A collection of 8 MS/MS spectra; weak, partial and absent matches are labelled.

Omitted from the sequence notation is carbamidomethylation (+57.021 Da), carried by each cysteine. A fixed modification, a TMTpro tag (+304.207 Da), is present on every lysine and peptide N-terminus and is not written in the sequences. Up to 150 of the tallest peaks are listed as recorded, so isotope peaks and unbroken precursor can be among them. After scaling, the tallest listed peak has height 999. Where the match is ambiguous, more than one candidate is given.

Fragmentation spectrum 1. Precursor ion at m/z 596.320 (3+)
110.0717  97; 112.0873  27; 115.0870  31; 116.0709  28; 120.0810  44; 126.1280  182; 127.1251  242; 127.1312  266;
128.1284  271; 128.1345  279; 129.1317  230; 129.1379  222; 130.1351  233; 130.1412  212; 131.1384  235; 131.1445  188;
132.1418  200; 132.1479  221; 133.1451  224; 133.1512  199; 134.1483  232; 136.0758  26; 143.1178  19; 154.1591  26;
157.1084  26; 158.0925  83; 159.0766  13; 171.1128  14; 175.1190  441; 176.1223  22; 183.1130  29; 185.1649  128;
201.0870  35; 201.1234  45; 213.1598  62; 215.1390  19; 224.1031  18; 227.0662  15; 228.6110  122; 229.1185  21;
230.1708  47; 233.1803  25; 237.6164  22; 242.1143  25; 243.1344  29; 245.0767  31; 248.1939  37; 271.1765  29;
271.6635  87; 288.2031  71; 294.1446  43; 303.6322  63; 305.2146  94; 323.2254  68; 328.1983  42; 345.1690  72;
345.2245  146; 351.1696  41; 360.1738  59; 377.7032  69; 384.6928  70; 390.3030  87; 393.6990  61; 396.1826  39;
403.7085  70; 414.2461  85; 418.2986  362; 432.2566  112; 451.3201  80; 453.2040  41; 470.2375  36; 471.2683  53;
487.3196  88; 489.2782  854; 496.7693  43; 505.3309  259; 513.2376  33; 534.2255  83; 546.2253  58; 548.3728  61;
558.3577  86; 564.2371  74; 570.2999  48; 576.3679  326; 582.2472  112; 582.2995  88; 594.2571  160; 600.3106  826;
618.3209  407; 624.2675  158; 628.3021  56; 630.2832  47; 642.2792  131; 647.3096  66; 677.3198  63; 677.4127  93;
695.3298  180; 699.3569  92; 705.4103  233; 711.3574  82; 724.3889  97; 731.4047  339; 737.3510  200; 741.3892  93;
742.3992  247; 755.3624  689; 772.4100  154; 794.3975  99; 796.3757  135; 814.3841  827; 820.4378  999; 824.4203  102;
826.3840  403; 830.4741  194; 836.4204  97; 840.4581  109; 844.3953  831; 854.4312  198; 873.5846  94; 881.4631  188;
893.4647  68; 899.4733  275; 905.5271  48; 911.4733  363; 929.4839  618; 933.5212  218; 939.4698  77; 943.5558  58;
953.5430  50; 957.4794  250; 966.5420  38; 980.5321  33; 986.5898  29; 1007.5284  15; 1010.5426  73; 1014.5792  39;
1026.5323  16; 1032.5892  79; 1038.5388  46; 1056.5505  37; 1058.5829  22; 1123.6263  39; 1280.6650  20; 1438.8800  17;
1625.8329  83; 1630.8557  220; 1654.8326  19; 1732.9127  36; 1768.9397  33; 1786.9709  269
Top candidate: LSAEDIVLEGSGLR plus an aluminium ion in place of three protons (+23.958 Da), site not determined (fairly high)
Fragment assignments:
112.0873 → R-NH3 immonium
126.1280 → reporter
127.1251 → reporter
127.1312 → reporter
128.1284 → reporter
128.1345 → reporter
129.1317 → reporter
129.1379 → reporter
130.1351 → reporter
130.1412 → reporter
131.1384 → reporter
131.1445 → reporter
132.1418 → reporter
132.1479 → reporter
133.1451 → reporter
133.1512 → reporter
134.1483 → reporter
157.1084 → y1-H2O+
158.0925 → y1-NH3+
175.1190 → y1+
176.1223 → y1+ M+1
271.1765 → y2-NH3+
288.2031 → y2+
305.2146 → cleaved tag
328.1983 → y3-NH3+
345.2245 → y3+
390.3030 → a1+
414.2461 → y4-H2O+
418.2986 → b1+
432.2566 → y4+
471.2683 → y5-H2O+
487.3196 → b2-H2O+
489.2782 → y5+
505.3309 → b2+
548.3728 → a3+
558.3577 → b3-H2O+
576.3679 → b3+
600.3106 → y6-H2O+
618.3209 → y6+
711.3574 → b4-H2O+
731.4047 → y7+
826.3840 → b5-H2O+
830.4741 → y8+
844.3953 → b5+
929.4839 → a6+
939.4698 → b6-H2O+
943.5558 → y9+
957.4794 → b6+
1038.5388 → b7-H2O+
1056.5505 → b7+
1058.5829 → y10+
1280.6650 → b9-H2O+

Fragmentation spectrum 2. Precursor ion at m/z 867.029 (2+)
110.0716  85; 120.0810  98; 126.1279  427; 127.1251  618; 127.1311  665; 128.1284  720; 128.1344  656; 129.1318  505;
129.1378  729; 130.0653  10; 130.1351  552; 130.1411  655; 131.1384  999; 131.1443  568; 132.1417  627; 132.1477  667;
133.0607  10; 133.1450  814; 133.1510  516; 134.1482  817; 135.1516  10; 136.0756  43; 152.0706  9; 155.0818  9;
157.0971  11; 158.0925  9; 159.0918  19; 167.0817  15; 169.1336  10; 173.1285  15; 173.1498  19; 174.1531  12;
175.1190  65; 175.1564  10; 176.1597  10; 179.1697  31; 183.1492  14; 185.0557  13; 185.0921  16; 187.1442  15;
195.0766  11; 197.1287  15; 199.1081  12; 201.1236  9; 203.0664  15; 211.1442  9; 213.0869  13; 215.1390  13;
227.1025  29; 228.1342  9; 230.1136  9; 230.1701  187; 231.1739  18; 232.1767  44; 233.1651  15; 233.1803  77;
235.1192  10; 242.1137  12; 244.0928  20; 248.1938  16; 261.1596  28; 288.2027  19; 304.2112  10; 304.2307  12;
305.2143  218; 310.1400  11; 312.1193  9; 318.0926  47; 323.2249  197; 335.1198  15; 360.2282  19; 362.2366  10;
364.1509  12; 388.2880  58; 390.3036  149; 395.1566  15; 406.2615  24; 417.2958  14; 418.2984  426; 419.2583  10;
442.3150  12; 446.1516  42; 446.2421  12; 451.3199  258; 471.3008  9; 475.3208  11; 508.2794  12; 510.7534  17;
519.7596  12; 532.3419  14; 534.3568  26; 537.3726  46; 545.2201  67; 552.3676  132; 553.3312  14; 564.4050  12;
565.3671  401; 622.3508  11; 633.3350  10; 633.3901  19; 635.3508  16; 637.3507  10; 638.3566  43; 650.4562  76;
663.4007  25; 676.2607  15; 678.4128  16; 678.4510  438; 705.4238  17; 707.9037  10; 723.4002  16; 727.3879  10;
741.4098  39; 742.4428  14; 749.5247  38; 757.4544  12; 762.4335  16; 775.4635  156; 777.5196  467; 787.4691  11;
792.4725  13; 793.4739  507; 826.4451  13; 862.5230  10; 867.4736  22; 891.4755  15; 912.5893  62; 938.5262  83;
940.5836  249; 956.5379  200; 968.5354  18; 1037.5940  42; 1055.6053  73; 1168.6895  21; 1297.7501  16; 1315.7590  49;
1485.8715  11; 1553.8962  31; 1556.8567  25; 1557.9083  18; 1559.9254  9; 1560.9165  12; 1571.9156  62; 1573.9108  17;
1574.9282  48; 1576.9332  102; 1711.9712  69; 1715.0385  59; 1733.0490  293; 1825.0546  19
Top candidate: LFIVYP[+15.9949]QTK (medium)
Fragment assignments:
120.0810 → F immonium
126.1279 → reporter
127.1251 → reporter
127.1311 → reporter
128.1284 → reporter
128.1344 → reporter
129.1318 → reporter
129.1378 → reporter
130.1351 → reporter
130.1411 → reporter
131.1384 → reporter
131.1443 → reporter
132.1417 → reporter
132.1477 → reporter
133.1450 → reporter
133.1510 → reporter
134.1482 → reporter
135.1516 → reporter
136.0756 → Y immonium
230.1136 → internal QT
233.1651 → internal FI-CO
242.1137 → internal P[+15.9949]Q
261.1596 → internal FI
305.2143 → cleaved tag
360.2282 → internal FIV
390.3036 → a1+
418.2984 → b1+
451.3199 → y1+
534.3568 → y2-H2O+
537.3726 → a2+
552.3676 → y2+
565.3671 → b2+
650.4562 → a3+
663.4007 → y3-NH3+
678.4510 → b3+
749.5247 → a4+
775.4635 → y4-H2O+
777.5196 → b4+
793.4739 → y4+
912.5893 → a5+
938.5262 → y5-H2O+
940.5836 → b5+
956.5379 → y5+
1037.5940 → y6-H2O+
1055.6053 → y6+
1168.6895 → y7+
1297.7501 → y8-H2O+
1315.7590 → y8+
1733.0490 → precursor+

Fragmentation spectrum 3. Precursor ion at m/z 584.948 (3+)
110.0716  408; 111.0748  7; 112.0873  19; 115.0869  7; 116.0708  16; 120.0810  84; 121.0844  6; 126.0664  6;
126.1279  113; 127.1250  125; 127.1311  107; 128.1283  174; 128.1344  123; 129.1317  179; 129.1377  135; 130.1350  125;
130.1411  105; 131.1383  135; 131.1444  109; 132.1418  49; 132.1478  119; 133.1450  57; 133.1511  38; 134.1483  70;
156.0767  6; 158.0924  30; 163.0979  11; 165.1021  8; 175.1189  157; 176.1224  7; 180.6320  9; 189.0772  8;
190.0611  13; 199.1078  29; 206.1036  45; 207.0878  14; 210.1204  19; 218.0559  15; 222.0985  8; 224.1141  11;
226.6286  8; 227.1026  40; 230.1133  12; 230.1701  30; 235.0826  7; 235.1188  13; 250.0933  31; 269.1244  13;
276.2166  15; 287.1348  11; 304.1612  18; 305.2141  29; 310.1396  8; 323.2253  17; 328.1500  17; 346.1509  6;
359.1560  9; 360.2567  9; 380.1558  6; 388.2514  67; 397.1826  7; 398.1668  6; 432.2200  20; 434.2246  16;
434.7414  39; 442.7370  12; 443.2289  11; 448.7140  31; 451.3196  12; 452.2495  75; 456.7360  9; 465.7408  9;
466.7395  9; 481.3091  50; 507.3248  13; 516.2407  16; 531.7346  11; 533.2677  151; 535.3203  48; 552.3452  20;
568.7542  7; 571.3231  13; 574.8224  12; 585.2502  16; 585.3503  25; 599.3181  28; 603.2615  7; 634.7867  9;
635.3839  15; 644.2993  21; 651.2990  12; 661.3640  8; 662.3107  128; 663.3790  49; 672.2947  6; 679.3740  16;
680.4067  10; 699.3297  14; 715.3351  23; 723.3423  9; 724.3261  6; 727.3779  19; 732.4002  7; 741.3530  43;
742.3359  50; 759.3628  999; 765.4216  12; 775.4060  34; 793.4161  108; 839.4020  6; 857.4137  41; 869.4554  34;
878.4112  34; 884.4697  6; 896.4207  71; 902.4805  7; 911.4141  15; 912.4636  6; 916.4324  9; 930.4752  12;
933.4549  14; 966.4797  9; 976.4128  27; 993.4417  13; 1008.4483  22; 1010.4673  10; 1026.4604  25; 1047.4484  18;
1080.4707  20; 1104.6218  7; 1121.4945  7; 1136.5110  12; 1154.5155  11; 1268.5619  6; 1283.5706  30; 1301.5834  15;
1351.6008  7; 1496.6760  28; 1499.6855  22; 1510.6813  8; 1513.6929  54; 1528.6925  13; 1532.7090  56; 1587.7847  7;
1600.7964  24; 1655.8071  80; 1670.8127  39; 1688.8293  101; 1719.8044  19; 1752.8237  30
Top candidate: no peptide assigned

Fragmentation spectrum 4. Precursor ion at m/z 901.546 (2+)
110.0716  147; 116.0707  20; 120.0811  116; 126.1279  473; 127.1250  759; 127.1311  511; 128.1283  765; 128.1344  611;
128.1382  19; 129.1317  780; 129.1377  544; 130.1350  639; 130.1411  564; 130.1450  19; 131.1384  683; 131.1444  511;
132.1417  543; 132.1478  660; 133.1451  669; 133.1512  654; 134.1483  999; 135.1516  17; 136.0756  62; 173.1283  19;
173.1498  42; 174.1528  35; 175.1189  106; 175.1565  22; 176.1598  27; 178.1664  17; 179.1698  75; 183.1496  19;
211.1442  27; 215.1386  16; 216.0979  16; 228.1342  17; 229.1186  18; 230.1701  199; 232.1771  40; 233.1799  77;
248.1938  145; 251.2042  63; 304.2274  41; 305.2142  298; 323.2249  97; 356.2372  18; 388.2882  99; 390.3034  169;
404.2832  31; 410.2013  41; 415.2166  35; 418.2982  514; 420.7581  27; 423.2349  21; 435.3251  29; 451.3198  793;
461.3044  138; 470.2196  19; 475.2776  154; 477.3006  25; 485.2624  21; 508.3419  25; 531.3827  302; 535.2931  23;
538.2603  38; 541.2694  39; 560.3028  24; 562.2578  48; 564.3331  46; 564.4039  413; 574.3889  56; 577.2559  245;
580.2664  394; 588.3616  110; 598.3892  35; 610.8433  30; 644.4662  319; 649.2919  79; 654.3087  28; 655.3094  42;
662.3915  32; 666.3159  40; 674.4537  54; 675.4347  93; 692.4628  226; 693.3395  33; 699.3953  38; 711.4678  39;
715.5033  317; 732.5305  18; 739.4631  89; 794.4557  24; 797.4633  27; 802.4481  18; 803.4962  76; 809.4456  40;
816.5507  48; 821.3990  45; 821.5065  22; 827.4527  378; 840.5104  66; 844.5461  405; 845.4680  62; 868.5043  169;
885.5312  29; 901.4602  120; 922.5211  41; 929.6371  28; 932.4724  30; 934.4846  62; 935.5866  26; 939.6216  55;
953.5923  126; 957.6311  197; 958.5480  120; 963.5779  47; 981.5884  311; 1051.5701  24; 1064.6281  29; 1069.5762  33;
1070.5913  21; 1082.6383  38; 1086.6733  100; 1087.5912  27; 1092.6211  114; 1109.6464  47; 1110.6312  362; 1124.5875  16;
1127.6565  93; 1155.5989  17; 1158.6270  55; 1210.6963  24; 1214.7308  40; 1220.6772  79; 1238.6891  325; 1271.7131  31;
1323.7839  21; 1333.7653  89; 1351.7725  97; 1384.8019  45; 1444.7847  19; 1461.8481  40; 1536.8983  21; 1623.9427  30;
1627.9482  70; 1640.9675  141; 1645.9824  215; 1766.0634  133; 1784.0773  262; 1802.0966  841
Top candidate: ILLAELEQLK with an aluminium ion in place of three protons (+23.958 Da); the site is not settled (fairly high)
Fragment assignments:
126.1279 → reporter
127.1250 → reporter
127.1311 → reporter
128.1283 → reporter
128.1344 → reporter
128.1382 → reporter
129.1317 → reporter
129.1377 → reporter
130.1350 → reporter
130.1411 → reporter
130.1450 → reporter
131.1384 → reporter
131.1444 → reporter
132.1417 → reporter
132.1478 → reporter
133.1451 → reporter
133.1512 → reporter
134.1483 → reporter
135.1516 → reporter
305.2142 → cleaved tag
390.3034 → a1+
418.2982 → b1+
451.3198 → y1+
531.3827 → b2+
535.2931 → y6-H2O++
564.4039 → y2+
644.4662 → b3+
674.4537 → y3-H2O+
675.4347 → y3-NH3+
692.4628 → y3+
715.5033 → b4+
816.5507 → a5+
827.4527 → y4-H2O+
844.5461 → b5+
845.4680 → y4+
929.6371 → a6+
939.6216 → b6-H2O+
957.6311 → b6+
958.5480 → y5+
1069.5762 → y6-H2O+
1082.6383 → a7+
1087.5912 → y6+
1092.6211 → b7-H2O+
1110.6312 → b7+
1158.6270 → y7+
1210.6963 → a8+
1220.6772 → b8-H2O+
1238.6891 → b8+
1271.7131 → y8+
1323.7839 → a9+
1333.7653 → b9-H2O+
1351.7725 → b9+
1384.8019 → y9+
1802.0966 → precursor+

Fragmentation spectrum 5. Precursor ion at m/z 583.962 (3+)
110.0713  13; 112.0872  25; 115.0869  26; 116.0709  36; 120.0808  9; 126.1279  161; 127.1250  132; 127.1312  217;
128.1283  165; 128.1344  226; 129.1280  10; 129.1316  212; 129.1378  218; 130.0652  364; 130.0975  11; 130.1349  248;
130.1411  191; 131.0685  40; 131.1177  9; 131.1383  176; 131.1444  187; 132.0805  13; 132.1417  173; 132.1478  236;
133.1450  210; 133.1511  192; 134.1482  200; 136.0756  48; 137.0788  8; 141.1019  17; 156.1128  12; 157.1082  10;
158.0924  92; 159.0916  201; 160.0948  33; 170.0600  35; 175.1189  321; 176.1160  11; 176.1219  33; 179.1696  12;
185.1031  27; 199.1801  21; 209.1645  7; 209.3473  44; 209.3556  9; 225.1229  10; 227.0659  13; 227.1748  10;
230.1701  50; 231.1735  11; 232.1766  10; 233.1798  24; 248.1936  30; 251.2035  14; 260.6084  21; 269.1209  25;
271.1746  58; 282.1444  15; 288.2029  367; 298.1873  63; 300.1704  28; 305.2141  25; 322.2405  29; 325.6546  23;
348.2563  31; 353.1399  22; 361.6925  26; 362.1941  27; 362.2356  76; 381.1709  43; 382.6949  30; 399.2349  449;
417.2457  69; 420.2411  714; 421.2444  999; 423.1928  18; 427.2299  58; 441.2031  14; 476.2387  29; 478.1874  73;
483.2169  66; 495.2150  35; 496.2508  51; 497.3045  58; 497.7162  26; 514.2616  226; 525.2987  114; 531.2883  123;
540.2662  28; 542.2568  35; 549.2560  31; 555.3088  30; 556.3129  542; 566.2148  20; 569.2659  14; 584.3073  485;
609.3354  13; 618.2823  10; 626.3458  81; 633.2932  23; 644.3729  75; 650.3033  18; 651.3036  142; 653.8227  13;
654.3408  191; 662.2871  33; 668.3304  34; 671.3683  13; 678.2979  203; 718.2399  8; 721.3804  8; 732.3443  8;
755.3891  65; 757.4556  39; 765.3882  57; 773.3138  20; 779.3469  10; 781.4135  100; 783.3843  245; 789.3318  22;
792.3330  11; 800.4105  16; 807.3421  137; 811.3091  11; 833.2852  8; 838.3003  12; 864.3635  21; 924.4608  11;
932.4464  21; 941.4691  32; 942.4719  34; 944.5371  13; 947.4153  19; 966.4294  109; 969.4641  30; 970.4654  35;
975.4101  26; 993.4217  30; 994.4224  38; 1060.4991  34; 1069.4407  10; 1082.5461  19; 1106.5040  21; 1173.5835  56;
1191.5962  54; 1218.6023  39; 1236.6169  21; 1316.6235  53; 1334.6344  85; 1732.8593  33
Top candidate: GYEEWLLNEIR with an aluminium ion in place of three protons (+23.958 Da); the site is not settled (fairly high)
Fragment assignments:
112.0872 → R-NH3 immonium
126.1279 → reporter
127.1250 → reporter
127.1312 → reporter
128.1283 → reporter
128.1344 → reporter
129.1280 → reporter
129.1316 → reporter
129.1378 → reporter
130.1349 → reporter
130.1411 → reporter
131.1383 → reporter
131.1444 → reporter
132.1417 → reporter
132.1478 → reporter
133.1450 → reporter
133.1511 → reporter
134.1482 → reporter
136.0756 → Y immonium
137.0788 → Y immonium M+1
157.1082 → y1-H2O+
158.0924 → y1-NH3+
159.0916 → W immonium
160.0948 → W immonium M+1
175.1189 → y1+
176.1219 → y1+ M+1
271.1746 → y2-NH3+
288.2029 → y2+
305.2141 → cleaved tag
362.2356 → b1+
399.2349 → y3-H2O+
417.2457 → y3+
497.3045 → a2+
514.2616 → y4-NH3+
525.2987 → b2+
531.2883 → y4+
644.3729 → y5+
650.3033 → a3+
678.2979 → b3+
757.4556 → y6+
779.3469 → a4+
789.3318 → b4-H2O+
807.3421 → b4+
975.4101 → b5-H2O+
993.4217 → b5+
1106.5040 → b6+

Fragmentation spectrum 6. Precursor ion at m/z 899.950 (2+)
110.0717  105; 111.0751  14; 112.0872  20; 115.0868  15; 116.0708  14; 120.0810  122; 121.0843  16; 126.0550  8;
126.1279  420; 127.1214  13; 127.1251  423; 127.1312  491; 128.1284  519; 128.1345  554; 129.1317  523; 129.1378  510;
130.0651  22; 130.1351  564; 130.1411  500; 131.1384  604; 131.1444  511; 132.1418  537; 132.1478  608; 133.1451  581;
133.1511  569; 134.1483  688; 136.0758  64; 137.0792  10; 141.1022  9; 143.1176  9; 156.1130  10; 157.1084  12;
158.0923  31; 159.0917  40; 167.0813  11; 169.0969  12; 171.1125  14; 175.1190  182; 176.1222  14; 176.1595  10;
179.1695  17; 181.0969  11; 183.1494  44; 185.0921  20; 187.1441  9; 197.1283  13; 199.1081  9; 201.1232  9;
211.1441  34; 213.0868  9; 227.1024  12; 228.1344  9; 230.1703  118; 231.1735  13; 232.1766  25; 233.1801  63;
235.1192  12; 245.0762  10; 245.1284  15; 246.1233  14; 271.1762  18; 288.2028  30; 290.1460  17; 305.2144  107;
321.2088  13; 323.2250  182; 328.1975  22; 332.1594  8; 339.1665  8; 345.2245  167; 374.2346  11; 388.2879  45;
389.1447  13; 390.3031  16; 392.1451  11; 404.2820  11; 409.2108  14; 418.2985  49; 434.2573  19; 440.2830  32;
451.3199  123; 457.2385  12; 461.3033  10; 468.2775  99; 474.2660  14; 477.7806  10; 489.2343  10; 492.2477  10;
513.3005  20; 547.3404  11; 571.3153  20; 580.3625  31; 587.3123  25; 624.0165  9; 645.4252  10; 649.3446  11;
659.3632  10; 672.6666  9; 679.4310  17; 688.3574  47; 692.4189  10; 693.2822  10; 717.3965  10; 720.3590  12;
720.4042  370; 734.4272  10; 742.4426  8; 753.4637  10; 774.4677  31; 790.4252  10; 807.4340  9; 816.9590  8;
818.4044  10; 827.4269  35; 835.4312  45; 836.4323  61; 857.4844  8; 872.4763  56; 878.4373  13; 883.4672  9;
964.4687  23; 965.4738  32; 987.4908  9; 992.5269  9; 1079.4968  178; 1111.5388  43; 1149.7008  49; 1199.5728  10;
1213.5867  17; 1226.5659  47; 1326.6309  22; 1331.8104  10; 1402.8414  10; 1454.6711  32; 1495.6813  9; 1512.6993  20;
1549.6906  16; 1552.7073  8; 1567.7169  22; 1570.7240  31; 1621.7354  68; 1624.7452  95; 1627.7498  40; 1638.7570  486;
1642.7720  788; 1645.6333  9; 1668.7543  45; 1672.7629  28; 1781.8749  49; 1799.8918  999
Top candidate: D[-18.0106]QGTFEDFVEGLR (medium) or DQGT[-18.0106]FEDFVEGLR (very low)
Fragment assignments (top candidate):
112.0872 → R-NH3 immonium
120.0810 → F immonium
121.0843 → F immonium M+1
126.1279 → reporter
127.1214 → reporter
127.1251 → reporter
127.1312 → reporter
128.1284 → reporter
128.1345 → reporter
129.1317 → reporter
129.1378 → reporter
130.1351 → reporter
130.1411 → reporter
131.1384 → reporter
131.1444 → reporter
132.1418 → reporter
132.1478 → reporter
133.1451 → reporter
133.1511 → reporter
134.1483 → reporter
157.1084 → y1-H2O+
158.0923 → y1-NH3+
175.1190 → y1+
176.1222 → y1+ M+1
271.1762 → y2-NH3+
288.2028 → y2+
305.2144 → cleaved tag
328.1975 → y3-NH3+
345.2245 → y3+
374.2346 → a1+
392.1451 → internal FED
409.2108 → y7-H2O++
457.2385 → y4-NH3+
474.2660 → y4+
587.3123 → b3+
688.3574 → b4+
720.4042 → y6+
807.4340 → a5+
818.4044 → b5-NH3+
835.4312 → b5+
964.4687 → b6+
1079.4968 → b7+
1111.5388 → y9+
1226.5659 → b8+
1454.6711 → b10+

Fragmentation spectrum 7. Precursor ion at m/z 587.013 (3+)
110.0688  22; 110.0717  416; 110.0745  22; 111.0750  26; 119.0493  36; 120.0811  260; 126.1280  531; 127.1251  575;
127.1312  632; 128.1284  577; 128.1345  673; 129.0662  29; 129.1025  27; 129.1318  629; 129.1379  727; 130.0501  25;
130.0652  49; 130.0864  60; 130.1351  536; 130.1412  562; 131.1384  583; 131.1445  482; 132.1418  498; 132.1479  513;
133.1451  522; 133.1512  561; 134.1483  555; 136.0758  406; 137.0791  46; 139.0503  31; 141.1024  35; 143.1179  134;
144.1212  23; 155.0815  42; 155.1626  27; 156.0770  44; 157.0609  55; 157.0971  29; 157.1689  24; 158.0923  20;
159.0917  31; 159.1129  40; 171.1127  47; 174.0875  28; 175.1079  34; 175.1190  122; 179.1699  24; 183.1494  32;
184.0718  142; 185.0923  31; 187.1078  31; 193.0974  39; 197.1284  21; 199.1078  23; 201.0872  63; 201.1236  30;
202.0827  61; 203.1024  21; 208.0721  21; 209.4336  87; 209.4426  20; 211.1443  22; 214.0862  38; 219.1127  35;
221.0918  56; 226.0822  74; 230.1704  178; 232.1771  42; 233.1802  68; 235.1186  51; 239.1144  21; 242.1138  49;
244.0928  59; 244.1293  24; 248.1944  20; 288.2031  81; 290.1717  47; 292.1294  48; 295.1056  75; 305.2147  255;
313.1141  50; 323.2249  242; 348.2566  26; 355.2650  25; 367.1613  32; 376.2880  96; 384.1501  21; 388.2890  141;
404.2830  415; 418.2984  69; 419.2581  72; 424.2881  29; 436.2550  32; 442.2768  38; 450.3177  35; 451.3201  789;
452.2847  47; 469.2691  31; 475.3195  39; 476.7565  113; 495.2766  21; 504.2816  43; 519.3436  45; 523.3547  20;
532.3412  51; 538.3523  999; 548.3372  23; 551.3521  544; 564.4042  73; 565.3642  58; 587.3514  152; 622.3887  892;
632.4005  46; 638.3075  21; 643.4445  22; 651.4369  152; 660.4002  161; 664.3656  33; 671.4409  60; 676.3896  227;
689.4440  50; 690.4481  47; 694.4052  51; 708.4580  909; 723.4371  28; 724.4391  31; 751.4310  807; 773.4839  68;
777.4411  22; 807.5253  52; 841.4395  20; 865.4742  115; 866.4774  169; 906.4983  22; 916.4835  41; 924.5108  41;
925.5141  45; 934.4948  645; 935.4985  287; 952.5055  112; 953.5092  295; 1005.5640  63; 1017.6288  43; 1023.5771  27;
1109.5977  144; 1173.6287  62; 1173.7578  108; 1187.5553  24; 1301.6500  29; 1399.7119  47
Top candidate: VFAENSVGLSK (high)
Mods: only the fixed ones | Molecular formula: C67[13C]14H133N15[15N]4O23 | Explained intensity: 74% | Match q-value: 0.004
Fragment assignments:
120.0811 → F immonium
126.1280 → reporter
127.1251 → reporter
127.1312 → reporter
128.1284 → reporter
128.1345 → reporter
129.1025 → internal VG-CO
129.1318 → reporter
129.1379 → reporter
130.1351 → reporter
130.1412 → reporter
131.1384 → reporter
131.1445 → reporter
132.1418 → reporter
132.1479 → reporter
133.1451 → reporter
133.1512 → reporter
134.1483 → reporter
143.1179 → internal GL-CO
144.1212 → internal GL-CO M+1
157.0971 → internal VG
159.1129 → internal SV-CO
171.1127 → internal GL
174.0875 → internal NS-CO
184.0718 → internal NS-H2O
187.1078 → internal SV
201.0872 → internal AE
201.1236 → internal LS
202.0827 → internal NS
219.1127 → internal FA
226.0822 → internal EN-H2O
244.0928 → internal EN
244.1293 → internal SVG
305.2147 → cleaved tag
376.2880 → a1+
404.2830 → b1+
451.3201 → y1+
523.3547 → a2+
538.3523 → y2+
551.3521 → b2+
622.3887 → b3+
651.4369 → y3+
690.4481 → y4-H2O+
708.4580 → y4+
723.4371 → a4+
751.4310 → b4+
807.5253 → y5+
865.4742 → b5+
924.5108 → a6+
925.5141 → a6+ M+1
934.4948 → b6-H2O+
935.4985 → b6-H2O+ M+1
952.5055 → b6+

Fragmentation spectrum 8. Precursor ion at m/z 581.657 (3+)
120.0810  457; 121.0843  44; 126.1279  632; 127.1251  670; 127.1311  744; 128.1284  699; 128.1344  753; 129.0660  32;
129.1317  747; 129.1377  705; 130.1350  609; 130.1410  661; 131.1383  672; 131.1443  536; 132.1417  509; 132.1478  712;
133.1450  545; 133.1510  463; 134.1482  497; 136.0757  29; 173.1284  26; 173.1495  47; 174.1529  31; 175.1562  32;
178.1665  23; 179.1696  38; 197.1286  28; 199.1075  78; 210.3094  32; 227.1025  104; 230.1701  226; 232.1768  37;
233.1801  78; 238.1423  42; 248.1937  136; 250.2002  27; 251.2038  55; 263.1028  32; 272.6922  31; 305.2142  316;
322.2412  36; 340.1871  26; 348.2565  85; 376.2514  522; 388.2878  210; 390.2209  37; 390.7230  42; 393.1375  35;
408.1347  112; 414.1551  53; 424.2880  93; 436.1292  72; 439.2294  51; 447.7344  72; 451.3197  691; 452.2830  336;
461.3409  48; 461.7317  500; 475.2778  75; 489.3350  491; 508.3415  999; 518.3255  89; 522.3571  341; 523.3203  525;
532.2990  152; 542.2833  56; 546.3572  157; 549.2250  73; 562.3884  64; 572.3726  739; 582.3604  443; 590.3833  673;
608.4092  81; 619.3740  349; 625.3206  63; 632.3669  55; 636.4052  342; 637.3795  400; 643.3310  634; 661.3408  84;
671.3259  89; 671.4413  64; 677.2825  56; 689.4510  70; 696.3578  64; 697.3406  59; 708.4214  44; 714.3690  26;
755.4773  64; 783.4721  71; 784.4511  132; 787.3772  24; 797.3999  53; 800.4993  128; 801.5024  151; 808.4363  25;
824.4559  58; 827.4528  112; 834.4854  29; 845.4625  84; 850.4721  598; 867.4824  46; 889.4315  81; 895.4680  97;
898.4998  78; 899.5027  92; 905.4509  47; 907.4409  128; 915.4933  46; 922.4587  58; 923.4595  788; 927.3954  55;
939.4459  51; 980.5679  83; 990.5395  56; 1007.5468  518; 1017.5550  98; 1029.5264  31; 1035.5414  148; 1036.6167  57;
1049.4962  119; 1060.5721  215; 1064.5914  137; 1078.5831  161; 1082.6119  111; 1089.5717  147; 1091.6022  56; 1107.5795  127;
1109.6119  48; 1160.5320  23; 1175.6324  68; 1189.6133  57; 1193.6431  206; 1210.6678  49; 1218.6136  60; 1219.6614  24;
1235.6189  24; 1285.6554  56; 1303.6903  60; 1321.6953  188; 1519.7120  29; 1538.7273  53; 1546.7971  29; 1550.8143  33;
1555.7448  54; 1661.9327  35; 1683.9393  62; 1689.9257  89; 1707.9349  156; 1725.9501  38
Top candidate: FALFDLAEGK with an aluminium ion in place of three protons (+23.958 Da); the site is not settled (fairly high)
Fragment assignments:
120.0810 → F immonium
121.0843 → F immonium M+1
126.1279 → reporter
127.1251 → reporter
127.1311 → reporter
128.1284 → reporter
128.1344 → reporter
129.1317 → reporter
129.1377 → reporter
130.1350 → reporter
130.1410 → reporter
131.1383 → reporter
131.1443 → reporter
132.1417 → reporter
132.1478 → reporter
133.1450 → reporter
133.1510 → reporter
134.1482 → reporter
305.2142 → cleaved tag
424.2880 → a1+
451.3197 → y1+
452.2830 → b1+
508.3415 → y2+
523.3203 → b2+
608.4092 → a3+
619.3740 → y3-H2O+
636.4052 → b3+
637.3795 → y3+
708.4214 → y4+
755.4773 → a4+
783.4721 → b4+
922.4587 → b5+
1007.5468 → a6+
1035.5414 → b6+
1235.6189 → b8+

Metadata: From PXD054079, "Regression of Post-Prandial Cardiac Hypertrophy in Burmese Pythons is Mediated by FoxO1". The sample under study is from Python bivittatus. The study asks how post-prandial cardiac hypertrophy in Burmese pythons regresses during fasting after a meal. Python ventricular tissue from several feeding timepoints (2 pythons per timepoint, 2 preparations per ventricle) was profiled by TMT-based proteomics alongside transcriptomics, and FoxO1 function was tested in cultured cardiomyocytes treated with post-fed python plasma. Proteins were cut into peptides with trypsin. Instrument = Q Exactive HF-X. Peaks come from MaxQuant's processed lists, in which most multiply charged fragments are given as 1+.